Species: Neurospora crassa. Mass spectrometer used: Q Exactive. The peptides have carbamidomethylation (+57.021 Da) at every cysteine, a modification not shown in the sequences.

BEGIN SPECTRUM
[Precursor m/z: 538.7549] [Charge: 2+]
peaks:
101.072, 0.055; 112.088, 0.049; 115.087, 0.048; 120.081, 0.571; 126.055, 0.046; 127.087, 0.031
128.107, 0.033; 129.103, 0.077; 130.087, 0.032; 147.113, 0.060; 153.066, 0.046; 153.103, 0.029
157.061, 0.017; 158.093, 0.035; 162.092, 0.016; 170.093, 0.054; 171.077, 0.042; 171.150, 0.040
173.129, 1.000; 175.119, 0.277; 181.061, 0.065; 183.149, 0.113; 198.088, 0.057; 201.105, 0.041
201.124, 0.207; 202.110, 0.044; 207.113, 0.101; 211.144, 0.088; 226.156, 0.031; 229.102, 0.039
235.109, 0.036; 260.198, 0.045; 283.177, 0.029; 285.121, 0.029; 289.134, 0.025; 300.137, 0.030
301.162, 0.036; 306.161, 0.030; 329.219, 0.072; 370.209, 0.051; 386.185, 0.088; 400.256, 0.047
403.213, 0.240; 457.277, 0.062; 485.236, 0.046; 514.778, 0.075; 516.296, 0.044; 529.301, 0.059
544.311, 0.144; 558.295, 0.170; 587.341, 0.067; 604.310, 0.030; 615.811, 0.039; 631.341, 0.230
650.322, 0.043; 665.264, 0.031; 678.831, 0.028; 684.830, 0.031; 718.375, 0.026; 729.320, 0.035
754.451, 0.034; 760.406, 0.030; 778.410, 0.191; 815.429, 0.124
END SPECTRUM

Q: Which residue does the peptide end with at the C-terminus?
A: Lysine (K)

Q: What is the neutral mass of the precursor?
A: The expression (m/z − 1.00728) × 2 evaluates to 1075.495 Da.

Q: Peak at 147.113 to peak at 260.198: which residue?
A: A residue mass of 113.084, that of leucine or isoleucine (L/I), matches the observed gap of 113.085.

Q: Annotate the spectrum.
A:
147.113,y1 +K
260.198,y2 +I
729.320,y7
201.124,b2 +SL
650.322,b7
129.103,y1-H2O
130.087,y1-NH3
329.219,y3-H3PO4
400.256,y4-H3PO4
457.277,y5-H3PO4
544.311,y6-H3PO4
631.341,y7-H3PO4
778.410,y8-H3PO4
173.129,a2
207.113,int. FS-CO
235.109,int. FS
120.081,immonium F

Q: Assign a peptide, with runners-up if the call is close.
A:
* SLFSSGAS[Phospho]IK (98%)

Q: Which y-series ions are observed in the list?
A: y1, y2 and y7.

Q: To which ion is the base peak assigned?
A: The peak at m/z 173.129 is the ion a2, which here means the first 2 residues (SL), charge 1+, minus CO.